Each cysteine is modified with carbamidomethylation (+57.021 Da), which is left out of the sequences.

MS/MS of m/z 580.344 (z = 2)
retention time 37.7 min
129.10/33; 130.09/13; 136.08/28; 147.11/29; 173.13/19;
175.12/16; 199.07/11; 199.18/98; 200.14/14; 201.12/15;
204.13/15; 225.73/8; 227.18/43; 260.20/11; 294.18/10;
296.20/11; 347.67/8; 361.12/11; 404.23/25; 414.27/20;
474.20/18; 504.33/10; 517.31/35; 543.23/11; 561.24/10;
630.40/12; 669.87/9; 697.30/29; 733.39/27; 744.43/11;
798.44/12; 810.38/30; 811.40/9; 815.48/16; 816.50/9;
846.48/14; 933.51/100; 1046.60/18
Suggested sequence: ILSINDMLLK
Estimated confidence: near certain
Modifications: none
Elemental formula: C52H94N12O15S
Intensity explained: 57%
Bonds covered: 7 of 9
Neutral mass: 1158.673 Da
What each peak is: y1 147.11, y2 260.20, y4 504.33, y6 733.39, y7 846.48, y8 933.51, y9 1046.60, b2 227.18, y1-H2O 129.10, y1-NH3 130.09, b3-H2O 296.20, a2 199.18, internal-LS-CO 173.13, internal-LS 201.12, internal-NDM 361.12, internal-INDM 474.20

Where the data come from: Sample details: organism: Plasmodium falciparum; strain: NF54; extract: streptavidin pull-down of biotinylated proteins; method: nanoLC-MS/MS Orbitrap Exploris 480 DDA positive mode. The protease here was trypsin. Fragmentation technique: HCD.